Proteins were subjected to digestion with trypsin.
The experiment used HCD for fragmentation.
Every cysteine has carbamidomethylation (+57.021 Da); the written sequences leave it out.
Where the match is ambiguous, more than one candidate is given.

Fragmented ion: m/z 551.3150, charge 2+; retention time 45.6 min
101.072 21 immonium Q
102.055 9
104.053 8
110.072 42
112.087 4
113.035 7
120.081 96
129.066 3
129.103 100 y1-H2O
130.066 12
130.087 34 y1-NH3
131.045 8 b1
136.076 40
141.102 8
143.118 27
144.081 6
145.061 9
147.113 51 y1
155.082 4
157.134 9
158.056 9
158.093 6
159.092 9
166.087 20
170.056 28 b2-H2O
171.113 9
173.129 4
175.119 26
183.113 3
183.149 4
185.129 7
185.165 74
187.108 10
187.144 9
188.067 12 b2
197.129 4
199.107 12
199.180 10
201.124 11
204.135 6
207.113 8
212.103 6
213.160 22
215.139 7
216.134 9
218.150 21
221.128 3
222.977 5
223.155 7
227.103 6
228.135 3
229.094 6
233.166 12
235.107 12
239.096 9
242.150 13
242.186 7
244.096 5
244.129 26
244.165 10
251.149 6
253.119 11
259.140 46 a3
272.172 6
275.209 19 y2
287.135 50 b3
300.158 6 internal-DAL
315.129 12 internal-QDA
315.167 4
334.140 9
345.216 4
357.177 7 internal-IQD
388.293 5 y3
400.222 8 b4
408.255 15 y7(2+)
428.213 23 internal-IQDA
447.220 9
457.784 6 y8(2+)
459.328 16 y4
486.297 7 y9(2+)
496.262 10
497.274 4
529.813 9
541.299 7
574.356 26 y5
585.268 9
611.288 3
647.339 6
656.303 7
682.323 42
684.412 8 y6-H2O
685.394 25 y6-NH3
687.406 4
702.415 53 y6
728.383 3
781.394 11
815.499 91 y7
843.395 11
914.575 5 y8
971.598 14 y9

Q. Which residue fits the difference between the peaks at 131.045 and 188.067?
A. Measured gap 57.022 versus residue mass 57.021: a match to glycine (G).

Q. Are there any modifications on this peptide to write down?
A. The answer is yes: carbamylation on the N-terminus.

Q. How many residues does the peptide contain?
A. It contains 10 residues.

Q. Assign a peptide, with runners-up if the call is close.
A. (+43.01)-SGVIQDALKK 0.99

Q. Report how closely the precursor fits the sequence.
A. m/z calculated: 551.3168. Resulting error: -3.2 ppm.

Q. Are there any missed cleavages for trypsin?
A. Missed cleavage count: 1; located after K9.

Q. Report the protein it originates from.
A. Kinectin (KTN1, Q86UP2), residues 312 to 321.